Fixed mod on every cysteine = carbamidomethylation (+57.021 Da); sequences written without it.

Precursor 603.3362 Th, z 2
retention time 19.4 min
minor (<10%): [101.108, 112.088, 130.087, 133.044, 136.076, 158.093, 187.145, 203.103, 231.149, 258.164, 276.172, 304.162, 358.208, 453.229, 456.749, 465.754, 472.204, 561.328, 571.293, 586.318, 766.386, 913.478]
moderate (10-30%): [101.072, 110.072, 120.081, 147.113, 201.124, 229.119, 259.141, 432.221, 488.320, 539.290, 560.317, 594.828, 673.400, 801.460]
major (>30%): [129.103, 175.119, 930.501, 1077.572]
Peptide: KFEQLKQER (confidence 0.99)
Formula: C53H88N16O16 | Theoretical neutral mass: 1204.6564 Da | Matched intensity: 56% | Observed mass: 1204.658 Da
Assigned peaks: 101.072 is imm. Q, 101.108 is a1, 112.088 is imm. R-NH3, 120.081 is imm. F, 158.093 is y1-NH3, 175.119 is y1, 259.141 is b2-NH3, 276.172 is b2, 304.162 is y2, 432.221 is y3, 456.749 is y7-H2O 2+, 465.754 is y7 2+, 539.290 is y8 2+, 560.317 is y4, 594.828 is precursor-NH3 2+, 673.400 is y5, 801.460 is y6, 913.478 is y7-NH3, 930.501 is y7, 1077.572 is y8

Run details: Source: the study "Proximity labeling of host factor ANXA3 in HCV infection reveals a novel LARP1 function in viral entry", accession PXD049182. Sample details: organism: Homo sapiens; hepatitis C virus; strain: Huh7.5; material: cell lysate streptavidin pull-down; extract: biotinylated proteins, streptavidin enrichment, in-gel trypsin digest. Enzyme: trypsin. Setup: Q Exactive, HCD.